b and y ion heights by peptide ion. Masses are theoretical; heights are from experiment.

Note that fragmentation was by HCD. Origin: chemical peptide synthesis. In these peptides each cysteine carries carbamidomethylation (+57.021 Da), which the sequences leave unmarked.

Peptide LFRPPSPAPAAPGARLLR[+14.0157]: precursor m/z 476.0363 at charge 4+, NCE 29
189.135	2	y1
257.660	2	b4(2+)
261.160	1	b2
345.886	21	y10(3+)
349.703	3	b6(2+)
398.229	7	b7(2+)
401.916	2	y12(3+)
417.261	2	b3
433.748	5	b8(2+)
434.280	7	y8(2+)
469.798	12	y9(2+)
518.325	100	y10(2+)
547.662	9	y16(3+)
553.843	9	y11(2+)
596.685	16	y17(3+)
602.370	10	y12(2+)
694.412	2	y14(2+)
698.398	15	b6
742.938	2	y15(2+)
866.488	7	b8

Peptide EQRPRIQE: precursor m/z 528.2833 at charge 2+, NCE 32
258.108	4	b2
334.185	7	b5(2+)
414.210	7	b3
454.757	18	b7(2+)
463.762	100	y7(2+)
511.262	4	b4
642.357	25	y5

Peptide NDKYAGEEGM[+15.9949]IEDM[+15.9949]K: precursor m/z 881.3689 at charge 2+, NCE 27
147.113	6	y1
294.148	39	y2
358.172	58	b3
409.175	32	y3
521.235	73	b4
538.218	35	y4
592.273	52	b5
649.294	14	b6
651.302	21	y5
702.786	4	y12(2+)
778.337	20	b7
798.337	8	y6
824.347	37	y14(2+)
855.359	41	y7
907.379	23	b8
964.401	6	b9
984.401	36	y8
1111.436	16	b10
1113.444	18	y9
1170.465	100	y10
1224.520	16	b11
1241.502	95	y11
1353.563	9	b12
1404.566	90	y12
1468.590	13	b13

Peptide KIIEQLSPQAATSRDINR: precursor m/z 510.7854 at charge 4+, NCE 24
306.689	4	b5(2+)
355.270	2	b3
363.231	3	b6(2+)
402.246	1	y3
406.747	15	b7(2+)
410.218	54	y11(3+)
431.230	1	y7(2+)
439.229	7	y12(3+)
466.749	4	y8(2+)
484.313	2	b4
502.268	16	y9(2+)
566.297	7	y10(2+)
612.372	15	b5
614.823	100	y11(2+)
658.339	15	y12(2+)
714.881	3	y13(2+)
725.456	12	b6
812.488	10	b7

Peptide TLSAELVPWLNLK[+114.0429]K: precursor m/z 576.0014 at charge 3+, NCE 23
147.113	4	y1
215.139	36	b2
302.171	5	b3
365.235	4	y5(2+)
373.208	2	b4
389.251	5	y2
502.251	4	b5
502.335	4	y3
506.801	100	y7(2+)
556.335	6	y8(2+)
612.877	2	y9(2+)
615.335	17	b6
616.378	24	y4
677.398	7	y10(2+)
712.917	6	y11(2+)
714.403	15	b7
729.462	12	y5
756.433	78	y12(2+)
811.456	3	b8
812.975	2	y13(2+)
915.541	6	y6
997.535	6	b9
1012.594	74	y7
1111.662	3	y8